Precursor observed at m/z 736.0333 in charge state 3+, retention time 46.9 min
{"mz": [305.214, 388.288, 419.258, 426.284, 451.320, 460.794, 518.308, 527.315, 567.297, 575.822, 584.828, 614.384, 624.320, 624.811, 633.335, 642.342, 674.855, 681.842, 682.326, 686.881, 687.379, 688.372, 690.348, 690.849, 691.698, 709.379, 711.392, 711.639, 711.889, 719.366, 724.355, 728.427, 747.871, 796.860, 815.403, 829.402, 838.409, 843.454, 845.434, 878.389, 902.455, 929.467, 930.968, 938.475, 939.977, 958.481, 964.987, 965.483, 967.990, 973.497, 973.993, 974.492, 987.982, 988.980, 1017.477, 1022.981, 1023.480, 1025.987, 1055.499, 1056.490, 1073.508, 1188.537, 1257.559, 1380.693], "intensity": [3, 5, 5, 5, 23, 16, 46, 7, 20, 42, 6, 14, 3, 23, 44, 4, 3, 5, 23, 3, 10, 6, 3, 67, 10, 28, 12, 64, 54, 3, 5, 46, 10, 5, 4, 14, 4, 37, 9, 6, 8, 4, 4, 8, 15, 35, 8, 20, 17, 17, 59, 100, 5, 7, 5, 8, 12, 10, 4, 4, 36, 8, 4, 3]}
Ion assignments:
305.21: whole tag
419.26: b(1)
426.28: b(2) 2+
451.32: y(1)
460.79: b(3)-H3PO4 2+
518.31: b(4)-H3PO4 2+
567.30: b(4) 2+
575.82: b(5)-H3PO4 2+
614.38: y(2)
624.81: b(5) 2+
633.34: b(6)-H3PO4 2+
682.33: b(6) 2+
690.85: b(7)-H3PO4 2+
728.43: y(3)
747.87: b(8)-H3PO4 2+
796.86: b(8) 2+
829.40: b(9)-H3PO4 2+
843.45: y(4)
845.43: y(9)-H3PO4 2+
878.39: b(9) 2+
958.48: y(5)
1055.50: y(6)-H2O
1056.49: y(6)-NH3
1073.51: y(6)
1188.54: y(7)
1257.56: y(8)-H3PO4
1380.69: b(7)-H3PO4
Suggested sequence: [TMTpro]-NK[TMTpro]S[Phospho]DDDDNYK[TMTpro]
Assignment confidence: 99%
Modified residues: a TMTpro tag on the N-terminus, a TMTpro tag on K2, phosphorylation on S3 and a TMTpro tag on K10; Chemical formula: C72[13C]21H148N17[15N]6O35P; Monoisotopic mass: 2205.0772 Da; Mass error: +0.4 ppm; Backbone bonds with an ion: 9 of 9; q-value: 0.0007; Protein's organism: Plasmodium falciparum; Measured neutral mass: 2205.078 Da

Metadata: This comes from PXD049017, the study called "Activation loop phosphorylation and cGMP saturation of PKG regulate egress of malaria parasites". The sample comes from Plasmodium falciparum 3D7. The sample: strain: 3D7; material: schizonts; treatment: compound 2 for 2 h then washout for 15 min; extract: phosphopeptides (SMOAC TiO2 and Fe-NTA), high pH reversed-phase fraction; tmt mix: PKG-GFP control, pkg T695A and pkg T695E lines (rapamycin treated), 3 biological x 2 technical replicates; fraction: 4. Proteolysis was carried out with trypsin. MS instrument: Orbitrap Eclipse | fragmentation: CID.